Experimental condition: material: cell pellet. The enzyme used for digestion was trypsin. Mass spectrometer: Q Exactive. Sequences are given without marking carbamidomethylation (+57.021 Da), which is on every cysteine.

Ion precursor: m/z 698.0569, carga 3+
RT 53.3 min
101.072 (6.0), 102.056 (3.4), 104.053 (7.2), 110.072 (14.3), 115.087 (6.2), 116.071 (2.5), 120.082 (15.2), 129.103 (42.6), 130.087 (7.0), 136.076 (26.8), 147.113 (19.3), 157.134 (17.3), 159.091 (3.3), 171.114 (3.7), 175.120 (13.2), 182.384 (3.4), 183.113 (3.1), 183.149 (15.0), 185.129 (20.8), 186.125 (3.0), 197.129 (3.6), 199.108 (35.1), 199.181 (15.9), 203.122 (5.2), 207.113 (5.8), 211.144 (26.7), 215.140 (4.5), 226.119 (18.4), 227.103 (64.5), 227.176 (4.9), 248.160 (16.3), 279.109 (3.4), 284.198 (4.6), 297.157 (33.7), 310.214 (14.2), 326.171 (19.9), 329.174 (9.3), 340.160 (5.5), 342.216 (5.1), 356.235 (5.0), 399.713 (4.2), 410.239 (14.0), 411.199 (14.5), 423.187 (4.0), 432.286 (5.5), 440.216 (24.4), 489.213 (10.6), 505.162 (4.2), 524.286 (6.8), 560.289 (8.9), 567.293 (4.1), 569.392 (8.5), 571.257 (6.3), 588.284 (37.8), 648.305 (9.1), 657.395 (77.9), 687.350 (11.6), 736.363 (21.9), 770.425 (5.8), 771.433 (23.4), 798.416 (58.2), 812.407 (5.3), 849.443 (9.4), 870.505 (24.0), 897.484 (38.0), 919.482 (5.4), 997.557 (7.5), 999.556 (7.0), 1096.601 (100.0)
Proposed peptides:
1) MDKNVPLVVPEVNPQAITK | 0.99
Molecular formula: C93H158N24O28S
Precursor error: +4.3 ppm
Intensity explained: 78%
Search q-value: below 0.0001
Neutral mass: 2091.149 Da
Ions assigned: imm(Q) at 101.072, imm(E) at 102.056, imm(M) at 104.053, y2-NH3++ at 116.071, y1-H2O at 129.103, y1-NH3 at 130.087, y1 at 147.113, internal-AI-CO at 157.134, internal-PL-CO at 183.149, internal-AI at 185.129, internal-VP at 197.129, internal-PE-CO at 199.108, internal-PL at 211.144, internal-IT at 215.140, internal-PQ at 226.119, internal-PE at 227.103, y2 at 248.160, internal-PQA at 297.157, internal-VPL at 310.214, internal-VPE at 326.171, internal-NPQ at 340.160, internal-KNV at 342.216, b7++ at 399.713, internal-PQAI at 410.239, internal-NPQA at 411.199, y4 at 432.286, internal-PEVN at 440.216, b4 at 489.213, a5 at 560.289, b5-NH3 at 571.257, b5 at 588.284, y6 at 657.395, a7 at 770.425, y7 at 771.433, b7 at 798.416, y8 at 870.505, b8 at 897.484, y9 at 999.556, y10 at 1096.601